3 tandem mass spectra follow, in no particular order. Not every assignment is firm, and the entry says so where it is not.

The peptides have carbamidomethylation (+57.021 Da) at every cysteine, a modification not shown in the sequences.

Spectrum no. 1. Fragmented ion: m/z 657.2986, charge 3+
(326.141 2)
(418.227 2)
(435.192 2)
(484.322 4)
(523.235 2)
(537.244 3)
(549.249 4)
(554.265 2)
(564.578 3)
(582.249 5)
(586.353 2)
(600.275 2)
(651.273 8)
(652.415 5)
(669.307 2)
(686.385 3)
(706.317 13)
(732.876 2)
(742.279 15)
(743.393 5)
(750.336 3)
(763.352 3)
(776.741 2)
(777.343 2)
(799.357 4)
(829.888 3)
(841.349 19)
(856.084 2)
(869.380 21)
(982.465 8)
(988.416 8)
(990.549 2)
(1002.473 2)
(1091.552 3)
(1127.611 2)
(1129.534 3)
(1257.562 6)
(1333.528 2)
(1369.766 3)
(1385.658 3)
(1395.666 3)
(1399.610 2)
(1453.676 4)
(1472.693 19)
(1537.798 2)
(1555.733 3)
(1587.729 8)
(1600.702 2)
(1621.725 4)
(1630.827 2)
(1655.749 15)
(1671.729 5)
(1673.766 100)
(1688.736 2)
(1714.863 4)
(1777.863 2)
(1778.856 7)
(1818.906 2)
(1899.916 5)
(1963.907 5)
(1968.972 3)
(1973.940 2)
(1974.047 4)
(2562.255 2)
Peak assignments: 869.38 y7 | 841.35 b7 | 742.28 b6 | 706.32 y6 | 988.42 b8 | 982.47 y8 | 582.25 b5 | 1129.53 y9 | 418.23 y4 | 435.19 y7^2
Hits:
1) HVTEDCVFIYCQVGDK (fairly high, 90%)
PTMs: only the fixed ones; Precursor mass error: +1.5 ppm; Bonds covered: 7 of 15; Measured neutral mass: 1968.874 Da

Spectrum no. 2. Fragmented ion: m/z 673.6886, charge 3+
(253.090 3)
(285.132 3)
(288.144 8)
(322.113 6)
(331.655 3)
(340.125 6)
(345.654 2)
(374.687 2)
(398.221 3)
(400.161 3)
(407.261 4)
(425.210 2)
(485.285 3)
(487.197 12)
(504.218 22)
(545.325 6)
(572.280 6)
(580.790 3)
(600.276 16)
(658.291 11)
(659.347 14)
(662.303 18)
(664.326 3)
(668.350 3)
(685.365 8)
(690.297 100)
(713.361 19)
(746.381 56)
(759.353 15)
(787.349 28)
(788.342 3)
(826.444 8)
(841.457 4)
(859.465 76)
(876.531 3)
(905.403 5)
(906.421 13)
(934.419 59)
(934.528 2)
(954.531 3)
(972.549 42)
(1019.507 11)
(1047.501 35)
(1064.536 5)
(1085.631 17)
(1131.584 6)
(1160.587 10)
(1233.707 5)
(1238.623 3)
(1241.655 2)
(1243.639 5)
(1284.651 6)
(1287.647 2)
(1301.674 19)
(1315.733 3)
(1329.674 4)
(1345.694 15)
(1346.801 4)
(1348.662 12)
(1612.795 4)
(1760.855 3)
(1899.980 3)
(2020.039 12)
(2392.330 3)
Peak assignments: 690.30 b6 | 859.47 y7 | 934.42 b8 | 746.38 y6 | 972.55 y8 | 1047.50 b9 | 787.35 b7 | 504.22 b5 | 662.30 a6 | 1085.63 y9 | 759.35 a7 | 659.35 y5 | 906.42 a8 | 1019.51 a9 | 1160.59 b10 | 288.14 b3-18 | 340.13 internal-SDH | 322.11 internal-SDH-18 | 841.46 y7-18 | 407.26 y3 | 1612.80 b14 | 580.79 b10^2 | 253.09 internal-DH | 400.16 internal-DHF | 954.53 y8-18 | 285.13 internal-HF | 345.65 b6^2
Hits:
1) HPAS(-18.01)EWPFLIISDHFLK (low, 55%)
2) HPASE(-18.01)WPFLIISDHFLK (very low, 30%)
The doubt is over which residue is modified.
Measured neutral mass: 2018.044 Da

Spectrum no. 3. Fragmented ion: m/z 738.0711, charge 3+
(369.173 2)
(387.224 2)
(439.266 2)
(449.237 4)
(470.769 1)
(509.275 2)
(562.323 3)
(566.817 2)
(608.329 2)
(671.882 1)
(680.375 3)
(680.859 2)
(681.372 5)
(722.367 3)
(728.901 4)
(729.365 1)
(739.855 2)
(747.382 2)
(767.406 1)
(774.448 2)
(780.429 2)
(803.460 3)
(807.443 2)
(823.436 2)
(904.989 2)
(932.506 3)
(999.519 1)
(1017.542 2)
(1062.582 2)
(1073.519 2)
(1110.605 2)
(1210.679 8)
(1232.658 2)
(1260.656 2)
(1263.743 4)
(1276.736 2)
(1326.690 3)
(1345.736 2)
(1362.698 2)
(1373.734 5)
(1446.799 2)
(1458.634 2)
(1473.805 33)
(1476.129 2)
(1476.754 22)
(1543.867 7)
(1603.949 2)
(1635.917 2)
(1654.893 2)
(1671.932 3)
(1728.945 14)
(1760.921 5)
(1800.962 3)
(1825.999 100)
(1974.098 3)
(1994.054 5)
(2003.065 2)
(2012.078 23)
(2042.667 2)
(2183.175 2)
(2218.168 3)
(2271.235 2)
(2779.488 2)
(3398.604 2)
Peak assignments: 1826.00 y16 | 2012.08 y17 | 1728.95 y15 | 1543.87 y13 | 1994.05 y17-18 | 449.24 y3 | 680.38 y11^2 | 932.51 y7 | 803.46 y6 | 722.37 b7-18 | 1671.93 y14 | 562.32 y4 | 1654.89 y14-17 | 904.99 y16-17^2
Hits:
1) SLWPGQALSLQVEQLLHHR (high, 99%)
PTMs: none; Precursor mass error: +0.1 ppm; Bonds covered: 10 of 18; Measured neutral mass: 2211.191 Da

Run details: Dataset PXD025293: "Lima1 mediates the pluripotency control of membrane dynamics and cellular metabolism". Sample organism: Mus musculus. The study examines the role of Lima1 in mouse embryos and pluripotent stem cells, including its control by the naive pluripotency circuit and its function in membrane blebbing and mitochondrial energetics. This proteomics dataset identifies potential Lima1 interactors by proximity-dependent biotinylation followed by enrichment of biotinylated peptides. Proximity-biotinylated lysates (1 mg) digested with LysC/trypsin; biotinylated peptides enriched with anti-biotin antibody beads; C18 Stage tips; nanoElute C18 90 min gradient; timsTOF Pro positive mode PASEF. The protease used was trypsin. Acquisition was done on timsTOF Pro. Processing: isotope clusters collapsed and converted to charge 1; other peaks left as measured.